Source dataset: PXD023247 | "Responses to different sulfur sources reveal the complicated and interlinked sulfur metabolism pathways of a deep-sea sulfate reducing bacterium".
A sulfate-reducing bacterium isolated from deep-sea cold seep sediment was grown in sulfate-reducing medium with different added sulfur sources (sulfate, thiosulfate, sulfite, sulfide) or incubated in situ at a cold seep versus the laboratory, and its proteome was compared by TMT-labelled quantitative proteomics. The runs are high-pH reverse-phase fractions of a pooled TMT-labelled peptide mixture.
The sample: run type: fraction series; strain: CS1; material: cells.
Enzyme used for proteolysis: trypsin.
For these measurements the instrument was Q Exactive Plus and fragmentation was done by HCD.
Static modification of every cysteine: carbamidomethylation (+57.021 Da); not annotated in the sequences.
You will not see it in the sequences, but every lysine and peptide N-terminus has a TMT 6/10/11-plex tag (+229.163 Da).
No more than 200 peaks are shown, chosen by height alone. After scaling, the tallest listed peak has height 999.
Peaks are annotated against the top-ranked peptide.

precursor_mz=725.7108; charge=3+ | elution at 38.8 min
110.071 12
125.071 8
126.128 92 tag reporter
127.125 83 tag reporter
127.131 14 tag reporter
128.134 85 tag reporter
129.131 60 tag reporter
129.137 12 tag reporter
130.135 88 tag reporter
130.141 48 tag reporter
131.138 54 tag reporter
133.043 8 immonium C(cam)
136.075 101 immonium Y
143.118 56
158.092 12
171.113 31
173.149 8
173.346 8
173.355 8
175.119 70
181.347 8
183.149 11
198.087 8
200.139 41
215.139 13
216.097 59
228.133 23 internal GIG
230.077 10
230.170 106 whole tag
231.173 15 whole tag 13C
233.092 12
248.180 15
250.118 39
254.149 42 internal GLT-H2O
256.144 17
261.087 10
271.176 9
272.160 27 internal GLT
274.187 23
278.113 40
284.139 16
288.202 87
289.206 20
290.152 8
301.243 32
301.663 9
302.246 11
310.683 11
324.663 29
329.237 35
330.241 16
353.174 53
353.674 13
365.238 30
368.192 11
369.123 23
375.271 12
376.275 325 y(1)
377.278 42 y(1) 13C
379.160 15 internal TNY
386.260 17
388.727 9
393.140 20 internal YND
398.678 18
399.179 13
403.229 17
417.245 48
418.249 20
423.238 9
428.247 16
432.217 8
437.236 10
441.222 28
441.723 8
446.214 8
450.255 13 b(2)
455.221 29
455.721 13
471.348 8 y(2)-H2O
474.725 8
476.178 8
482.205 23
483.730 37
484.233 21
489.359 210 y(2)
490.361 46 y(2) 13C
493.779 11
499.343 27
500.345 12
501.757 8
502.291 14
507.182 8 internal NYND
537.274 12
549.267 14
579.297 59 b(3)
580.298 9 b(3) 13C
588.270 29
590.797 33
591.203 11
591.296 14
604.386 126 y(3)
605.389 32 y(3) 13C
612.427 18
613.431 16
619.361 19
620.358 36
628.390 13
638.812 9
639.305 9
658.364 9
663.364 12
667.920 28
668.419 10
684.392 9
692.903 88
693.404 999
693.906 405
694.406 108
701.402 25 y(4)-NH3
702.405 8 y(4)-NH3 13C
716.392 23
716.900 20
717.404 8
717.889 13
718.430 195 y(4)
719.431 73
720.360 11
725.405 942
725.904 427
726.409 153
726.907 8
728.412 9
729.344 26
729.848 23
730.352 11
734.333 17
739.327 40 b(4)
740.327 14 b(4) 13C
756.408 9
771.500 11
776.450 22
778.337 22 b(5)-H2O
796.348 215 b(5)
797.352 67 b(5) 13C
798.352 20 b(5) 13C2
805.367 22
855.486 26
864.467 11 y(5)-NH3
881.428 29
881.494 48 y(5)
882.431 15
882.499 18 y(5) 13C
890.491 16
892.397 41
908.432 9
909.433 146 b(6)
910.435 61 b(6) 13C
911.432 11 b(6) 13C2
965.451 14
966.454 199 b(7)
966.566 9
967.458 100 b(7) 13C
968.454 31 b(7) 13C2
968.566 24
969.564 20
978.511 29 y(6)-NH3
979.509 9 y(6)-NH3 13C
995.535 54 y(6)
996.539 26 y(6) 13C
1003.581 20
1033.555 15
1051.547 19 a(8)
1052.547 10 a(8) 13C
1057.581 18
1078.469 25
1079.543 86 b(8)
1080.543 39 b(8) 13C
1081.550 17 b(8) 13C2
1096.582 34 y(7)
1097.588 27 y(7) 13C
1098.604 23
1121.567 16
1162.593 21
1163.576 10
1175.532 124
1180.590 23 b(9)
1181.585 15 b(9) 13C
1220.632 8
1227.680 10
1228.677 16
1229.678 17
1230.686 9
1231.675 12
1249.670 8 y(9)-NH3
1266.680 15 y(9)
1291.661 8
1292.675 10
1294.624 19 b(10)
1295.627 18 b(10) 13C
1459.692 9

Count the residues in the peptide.
Peptide length = 15 residues.

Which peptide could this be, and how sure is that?
1. GYECGIGLTNYNDIK (high, 99%)
Apparently also in the isolation window: NIYVGNLPWSASEDEVR (3+), giving 175.119 (y(1)), 274.187 (y(2)), 403.229 (y(3)), 620.358 (b(3)), 719.431 (b(4)), 734.333 (y(6)), 776.450 (b(5)), 805.367 (y(7)), 890.491 (b(6)), 892.397 (y(8)), 1003.581 (b(7)), 1175.532 (y(10))